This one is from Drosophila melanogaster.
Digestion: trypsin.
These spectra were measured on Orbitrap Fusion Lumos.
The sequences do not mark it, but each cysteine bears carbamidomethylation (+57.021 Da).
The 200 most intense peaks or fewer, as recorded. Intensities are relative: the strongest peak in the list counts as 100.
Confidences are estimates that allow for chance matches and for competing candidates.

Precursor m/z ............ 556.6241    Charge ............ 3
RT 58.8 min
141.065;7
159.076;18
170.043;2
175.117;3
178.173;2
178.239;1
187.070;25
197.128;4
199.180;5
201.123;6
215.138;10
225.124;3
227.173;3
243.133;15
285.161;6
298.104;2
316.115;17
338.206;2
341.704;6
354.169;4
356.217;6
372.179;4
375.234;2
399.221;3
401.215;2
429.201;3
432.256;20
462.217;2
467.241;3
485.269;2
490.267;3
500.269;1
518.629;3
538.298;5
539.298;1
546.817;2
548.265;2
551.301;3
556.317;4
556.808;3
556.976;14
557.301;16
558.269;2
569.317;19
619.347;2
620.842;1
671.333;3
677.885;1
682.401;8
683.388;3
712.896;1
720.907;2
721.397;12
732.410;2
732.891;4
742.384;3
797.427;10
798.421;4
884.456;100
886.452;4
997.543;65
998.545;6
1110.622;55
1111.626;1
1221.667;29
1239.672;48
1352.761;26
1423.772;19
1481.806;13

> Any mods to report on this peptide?
No modifications to list.

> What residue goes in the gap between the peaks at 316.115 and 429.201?
With a residue mass of 113.084, leucine or isoleucine (L/I) matches the gap of 113.086.

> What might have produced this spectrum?
GEELELLSDLHGSLR (confidence 0.99)

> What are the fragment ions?
175.12 y1+, 375.23 y3+, 432.26 y4+, 569.32 y5+, 285.16 y5++, 682.40 y6+, 341.70 y6++, 797.43 y7+, 399.22 y7++, 884.46 y8+, 997.54 y9+, 1110.62 y10+, 1239.67 y11+, 1352.76 y12+, 1481.81 y13+, 187.07 b2+, 316.12 b3+, 429.20 b4+, 671.33 b6+, 551.30 y5-H2O+, 490.27 y9-H2O++, 546.82 y10-H2O++, 1221.67 y11-H2O+, 732.41 y13-H2O++, 732.89 y13-NH3++, 298.10 b3-H2O+, 159.08 a2+, 199.18 int. LL-CO, 201.12 int. LS, 215.14 int. EL-CO, 225.12 int. EL-H2O, 227.17 int. LL, 243.13 int. EL, 338.21 int. LEL-H2O, 354.17 int. EEL-H2O, 356.22 int. LEL, 372.18 int. EEL, 998.55 y9+ isotope, 1111.63 y10+ isotope

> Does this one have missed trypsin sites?
Missed cleavages: none.